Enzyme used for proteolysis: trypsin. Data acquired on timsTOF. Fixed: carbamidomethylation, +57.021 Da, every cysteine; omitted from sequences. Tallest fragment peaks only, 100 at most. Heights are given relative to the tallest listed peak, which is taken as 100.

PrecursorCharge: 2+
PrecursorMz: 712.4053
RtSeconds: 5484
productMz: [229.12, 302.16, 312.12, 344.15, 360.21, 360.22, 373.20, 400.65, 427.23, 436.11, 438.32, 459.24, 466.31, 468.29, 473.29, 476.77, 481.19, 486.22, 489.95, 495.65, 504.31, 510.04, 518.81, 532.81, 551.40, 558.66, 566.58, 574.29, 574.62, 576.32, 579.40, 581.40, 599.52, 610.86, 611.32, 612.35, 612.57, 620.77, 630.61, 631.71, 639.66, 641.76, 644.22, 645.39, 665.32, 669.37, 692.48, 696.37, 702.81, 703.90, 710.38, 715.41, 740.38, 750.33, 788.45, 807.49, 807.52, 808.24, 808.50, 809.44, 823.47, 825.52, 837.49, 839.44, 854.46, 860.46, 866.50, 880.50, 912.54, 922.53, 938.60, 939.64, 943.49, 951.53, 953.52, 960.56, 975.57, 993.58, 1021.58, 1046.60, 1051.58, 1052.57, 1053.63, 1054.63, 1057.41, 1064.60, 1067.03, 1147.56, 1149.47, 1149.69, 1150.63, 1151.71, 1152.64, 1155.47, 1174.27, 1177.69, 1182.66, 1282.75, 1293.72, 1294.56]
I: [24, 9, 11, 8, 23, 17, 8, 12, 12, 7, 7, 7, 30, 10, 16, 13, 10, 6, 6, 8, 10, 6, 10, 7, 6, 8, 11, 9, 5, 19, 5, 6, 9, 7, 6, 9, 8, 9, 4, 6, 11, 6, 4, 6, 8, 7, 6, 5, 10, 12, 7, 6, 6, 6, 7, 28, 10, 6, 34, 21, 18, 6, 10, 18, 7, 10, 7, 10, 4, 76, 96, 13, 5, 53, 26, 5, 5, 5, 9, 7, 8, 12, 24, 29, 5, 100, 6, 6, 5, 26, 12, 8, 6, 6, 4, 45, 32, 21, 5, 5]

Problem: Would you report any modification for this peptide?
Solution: Nope.

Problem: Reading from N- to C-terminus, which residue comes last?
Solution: Leucine or isoleucine, symbol L/I.

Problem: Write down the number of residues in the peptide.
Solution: 13 residues long.

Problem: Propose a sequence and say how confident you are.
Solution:
  AAVEDPRVLLLDL [99%]

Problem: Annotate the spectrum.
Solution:
1064.60 b10
938.60 y8
951.53 b9
1177.69 b11
1182.66 y10
466.31 int. PRVL
1054.63 y9+i
1149.69 a11
1053.63 y9
229.12 y2-H2O
360.21 y3
473.29 y4
703.90 p-NH3^2
532.81 b10^2
1046.60 b10-H2O
486.22 b5
692.48 int. PRVLLL

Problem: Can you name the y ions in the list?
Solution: y3, y4, y8, y9 and y10.

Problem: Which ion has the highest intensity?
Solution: The annotation at m/z 1064.60 is b10, which stands for the first 10 residues (AAVEDPRVLL), charge 1+.

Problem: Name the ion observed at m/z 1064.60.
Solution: m/z 1064.60, ion b10, the first 10 residues (AAVEDPRVLL), charge 1+.